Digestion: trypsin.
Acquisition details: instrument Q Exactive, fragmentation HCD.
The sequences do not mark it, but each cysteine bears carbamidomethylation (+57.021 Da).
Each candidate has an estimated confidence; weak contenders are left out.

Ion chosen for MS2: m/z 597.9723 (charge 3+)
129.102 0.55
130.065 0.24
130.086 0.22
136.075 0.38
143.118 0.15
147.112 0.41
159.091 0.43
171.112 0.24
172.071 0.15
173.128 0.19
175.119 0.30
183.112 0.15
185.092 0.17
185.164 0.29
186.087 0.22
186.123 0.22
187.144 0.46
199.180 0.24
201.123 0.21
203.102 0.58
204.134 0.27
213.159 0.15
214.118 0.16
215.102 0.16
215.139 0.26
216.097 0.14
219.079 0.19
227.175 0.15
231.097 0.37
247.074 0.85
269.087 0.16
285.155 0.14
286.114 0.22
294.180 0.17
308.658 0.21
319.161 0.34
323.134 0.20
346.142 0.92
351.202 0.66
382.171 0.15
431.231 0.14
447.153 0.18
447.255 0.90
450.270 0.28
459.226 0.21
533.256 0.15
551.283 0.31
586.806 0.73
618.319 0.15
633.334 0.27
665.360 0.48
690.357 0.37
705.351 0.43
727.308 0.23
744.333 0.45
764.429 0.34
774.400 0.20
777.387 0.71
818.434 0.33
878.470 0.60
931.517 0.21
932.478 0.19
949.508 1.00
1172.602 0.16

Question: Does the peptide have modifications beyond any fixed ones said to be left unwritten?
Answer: No modification to report.

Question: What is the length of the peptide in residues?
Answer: The peptide is 17 residues long.

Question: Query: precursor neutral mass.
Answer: 1790.895 Da. Working: subtract the proton mass 1.00728 from the m/z, then multiply by 3.

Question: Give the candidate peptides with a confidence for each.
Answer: MDVIGNNVANVNTVGFK
Conf.: 99%

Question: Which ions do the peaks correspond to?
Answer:
ion	m/z
y9	949.508
b3	346.142
b2	247.074
y3	351.202
y8	878.470
y1-H2O	129.102
y6	665.360
b7	744.333
y1	147.112
y7	764.429
y4	450.270
b7-NH3	727.308
internal GNN	286.114
y1-NH3	130.086
b4	459.226
y9-NH3	932.478
a2	219.079
y2	294.180
internal IGN	285.155
y8-NH3^2	431.231

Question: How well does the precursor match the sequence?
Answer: Calc. m/z 597.9734, error -1.9 ppm.

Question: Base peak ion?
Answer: The ion y9 accounts for m/z 949.508: the last 9 residues (ANVNTVGFK), charge 1+.